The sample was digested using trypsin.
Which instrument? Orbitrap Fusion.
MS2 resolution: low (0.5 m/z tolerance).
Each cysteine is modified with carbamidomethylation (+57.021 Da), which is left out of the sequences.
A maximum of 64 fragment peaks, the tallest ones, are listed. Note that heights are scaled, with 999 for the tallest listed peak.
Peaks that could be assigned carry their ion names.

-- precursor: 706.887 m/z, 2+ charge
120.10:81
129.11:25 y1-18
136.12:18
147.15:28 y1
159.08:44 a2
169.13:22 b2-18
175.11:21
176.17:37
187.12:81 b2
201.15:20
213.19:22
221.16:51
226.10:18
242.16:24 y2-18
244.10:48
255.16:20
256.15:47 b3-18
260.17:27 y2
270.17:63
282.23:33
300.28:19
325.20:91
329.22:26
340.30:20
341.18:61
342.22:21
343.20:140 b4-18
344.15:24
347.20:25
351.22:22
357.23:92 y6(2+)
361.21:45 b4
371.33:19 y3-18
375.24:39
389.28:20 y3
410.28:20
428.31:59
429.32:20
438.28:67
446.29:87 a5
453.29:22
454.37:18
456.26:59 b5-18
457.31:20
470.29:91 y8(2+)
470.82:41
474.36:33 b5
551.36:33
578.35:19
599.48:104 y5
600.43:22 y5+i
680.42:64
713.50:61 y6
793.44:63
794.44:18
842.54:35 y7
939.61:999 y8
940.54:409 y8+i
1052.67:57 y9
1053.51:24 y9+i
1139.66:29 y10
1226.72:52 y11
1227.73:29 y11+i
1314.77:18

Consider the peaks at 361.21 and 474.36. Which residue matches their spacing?
It works out to 113.15, which fits leucine or isoleucine (L/I) (residue mass 113.08).

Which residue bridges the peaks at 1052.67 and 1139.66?
The difference is 86.99, which corresponds to serine (S), residue mass 87.03.

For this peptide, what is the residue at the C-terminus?
Residue: lysine (K).

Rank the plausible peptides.
VSSSIPENPIELK, 99%